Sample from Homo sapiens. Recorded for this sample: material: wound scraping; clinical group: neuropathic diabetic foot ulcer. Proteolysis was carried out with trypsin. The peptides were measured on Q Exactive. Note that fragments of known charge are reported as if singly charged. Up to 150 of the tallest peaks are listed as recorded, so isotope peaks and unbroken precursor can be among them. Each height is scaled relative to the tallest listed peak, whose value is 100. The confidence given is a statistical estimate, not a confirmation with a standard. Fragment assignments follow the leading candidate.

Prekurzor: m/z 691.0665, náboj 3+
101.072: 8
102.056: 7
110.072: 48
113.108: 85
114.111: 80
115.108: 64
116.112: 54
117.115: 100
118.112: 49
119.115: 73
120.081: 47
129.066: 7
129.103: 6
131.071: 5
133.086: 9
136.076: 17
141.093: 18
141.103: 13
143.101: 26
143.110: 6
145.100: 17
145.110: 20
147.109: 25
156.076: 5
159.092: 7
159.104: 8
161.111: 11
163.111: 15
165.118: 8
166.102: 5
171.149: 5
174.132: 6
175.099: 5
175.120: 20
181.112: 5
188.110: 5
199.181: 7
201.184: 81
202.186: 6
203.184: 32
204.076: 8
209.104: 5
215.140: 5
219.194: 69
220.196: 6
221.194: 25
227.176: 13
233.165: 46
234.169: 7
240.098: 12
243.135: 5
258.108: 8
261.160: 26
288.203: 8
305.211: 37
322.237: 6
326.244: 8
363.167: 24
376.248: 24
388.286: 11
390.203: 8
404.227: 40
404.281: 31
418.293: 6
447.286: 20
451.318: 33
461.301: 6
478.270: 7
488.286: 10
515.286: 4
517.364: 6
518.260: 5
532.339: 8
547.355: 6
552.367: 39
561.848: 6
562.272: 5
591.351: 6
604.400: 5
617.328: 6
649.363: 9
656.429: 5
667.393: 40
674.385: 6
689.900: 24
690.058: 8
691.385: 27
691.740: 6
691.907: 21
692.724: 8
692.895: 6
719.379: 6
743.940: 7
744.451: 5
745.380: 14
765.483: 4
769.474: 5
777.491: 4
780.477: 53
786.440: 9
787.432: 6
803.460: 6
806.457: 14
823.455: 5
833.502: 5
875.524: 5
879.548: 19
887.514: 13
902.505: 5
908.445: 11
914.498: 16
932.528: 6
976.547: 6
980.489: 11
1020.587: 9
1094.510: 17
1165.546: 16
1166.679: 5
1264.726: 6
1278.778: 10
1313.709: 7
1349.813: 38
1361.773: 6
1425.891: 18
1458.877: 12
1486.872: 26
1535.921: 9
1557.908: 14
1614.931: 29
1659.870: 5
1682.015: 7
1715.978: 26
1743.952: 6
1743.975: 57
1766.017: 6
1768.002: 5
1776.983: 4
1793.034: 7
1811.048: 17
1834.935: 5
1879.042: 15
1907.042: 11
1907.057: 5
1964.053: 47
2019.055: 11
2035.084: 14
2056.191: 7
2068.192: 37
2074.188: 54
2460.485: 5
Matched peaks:
reporter ion 117.115
reporter ion 113.108
reporter ion 114.111
reporter ion 119.115
reporter ion 115.108
reporter ion 116.112
y4 780.477
reporter ion 118.112
a2 233.165
y3 667.393
y2 552.367
tag ion 305.211
y1 451.318
b2 261.160
y5 879.548
y7 1425.891
y10 1811.048
b3 390.203
imm. Q 101.072
a2 isotope 234.169
y10-18 1793.034
y9 1682.015
imm. E 102.056
y6(2+) 656.429
b4 518.260
Best hit: FLEQQNK[iTRAQ8plex]VLDTK[iTRAQ8plex]
Confidence in the match: 99%
PTMs: an iTRAQ 8-plex tag on K7 and an iTRAQ 8-plex tag on K12 | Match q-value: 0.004 | Measured neutral mass: 2070.178 Da